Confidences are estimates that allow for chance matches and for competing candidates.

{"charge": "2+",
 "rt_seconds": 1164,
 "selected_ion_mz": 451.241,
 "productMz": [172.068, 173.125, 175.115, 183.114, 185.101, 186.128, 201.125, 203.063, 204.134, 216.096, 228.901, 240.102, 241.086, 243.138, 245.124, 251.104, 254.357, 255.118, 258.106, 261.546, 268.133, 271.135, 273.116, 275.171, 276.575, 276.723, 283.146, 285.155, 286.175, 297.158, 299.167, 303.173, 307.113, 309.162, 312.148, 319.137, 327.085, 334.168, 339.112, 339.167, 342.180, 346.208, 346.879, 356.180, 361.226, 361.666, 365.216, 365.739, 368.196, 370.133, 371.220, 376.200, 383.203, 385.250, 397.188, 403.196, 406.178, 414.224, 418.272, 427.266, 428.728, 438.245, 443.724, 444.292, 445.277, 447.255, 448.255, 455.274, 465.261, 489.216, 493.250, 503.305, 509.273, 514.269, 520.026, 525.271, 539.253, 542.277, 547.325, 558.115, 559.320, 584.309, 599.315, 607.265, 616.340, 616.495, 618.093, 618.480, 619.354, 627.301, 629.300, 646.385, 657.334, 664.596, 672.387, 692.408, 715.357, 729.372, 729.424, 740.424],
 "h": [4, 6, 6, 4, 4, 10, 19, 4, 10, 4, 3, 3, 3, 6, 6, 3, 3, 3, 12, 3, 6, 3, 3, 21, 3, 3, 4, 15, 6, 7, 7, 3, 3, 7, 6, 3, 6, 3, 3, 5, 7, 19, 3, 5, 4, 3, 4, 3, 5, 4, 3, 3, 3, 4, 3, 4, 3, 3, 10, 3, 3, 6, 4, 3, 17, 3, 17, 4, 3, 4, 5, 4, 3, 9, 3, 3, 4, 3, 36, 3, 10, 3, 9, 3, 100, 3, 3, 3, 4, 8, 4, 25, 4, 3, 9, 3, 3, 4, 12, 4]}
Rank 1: GDLGNVAAGK
P(correct): 99%
Lower-ranked matches: -
Neutral mass: 900.467 Da
Order not fixed by the main ion series: G1-D2, G9-K10
Ion assignments: {"204.13": "y2", "275.17": "y3", "285.16": "internal-LGN", "346.21": "y4", "365.22": "y8²⁺", "445.28": "y5", "559.32": "y6", "599.32": "y7-NH3", "616.34": "y7", "729.42": "y8"}

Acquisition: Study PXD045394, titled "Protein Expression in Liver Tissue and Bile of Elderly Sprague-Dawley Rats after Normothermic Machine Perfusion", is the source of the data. The sample material stems from Rattus norvegicus. The sample: strain: Sprague-Dawley; material: liver tissue. Protein digestion was performed with trypsin. The measurements were made on impact II.